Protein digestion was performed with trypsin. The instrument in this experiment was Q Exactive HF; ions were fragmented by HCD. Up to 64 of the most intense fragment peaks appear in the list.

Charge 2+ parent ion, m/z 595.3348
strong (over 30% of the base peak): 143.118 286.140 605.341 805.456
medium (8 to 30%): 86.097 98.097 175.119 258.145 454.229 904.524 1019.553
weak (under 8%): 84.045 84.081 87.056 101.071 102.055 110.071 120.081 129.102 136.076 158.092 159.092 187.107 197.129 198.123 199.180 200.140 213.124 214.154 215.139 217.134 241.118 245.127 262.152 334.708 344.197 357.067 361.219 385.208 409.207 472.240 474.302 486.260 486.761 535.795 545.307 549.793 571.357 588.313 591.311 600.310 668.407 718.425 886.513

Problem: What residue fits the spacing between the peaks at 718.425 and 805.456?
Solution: Measured gap 87.031 versus residue mass 87.032: a match to serine (S).

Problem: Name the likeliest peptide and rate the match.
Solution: [Carbamidomethyl]-LDVSLPFVSR 0.85; or other 0.15

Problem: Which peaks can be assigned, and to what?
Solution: 175.119 y1 +R, 262.152 y2 +S, 361.219 y3 +V, 605.341 y5 +PF, 718.425 y6 +L, 805.456 y7 +S, 904.524 y8 +V, 1019.553 y9 +D, 286.140 b2 +[Carbamidomethyl]-LD, 385.208 b3 +V, 472.240 b4 +S, 158.092 y1-NH3, 245.127 y2-NH3, 344.197 y3-NH3, 588.313 y5-NH3, 886.513 y8-H2O, 454.229 b4-H2O, 143.118 a1, 258.145 a2, 187.107 int VS, 86.097 immonium L/I, 120.081 immonium F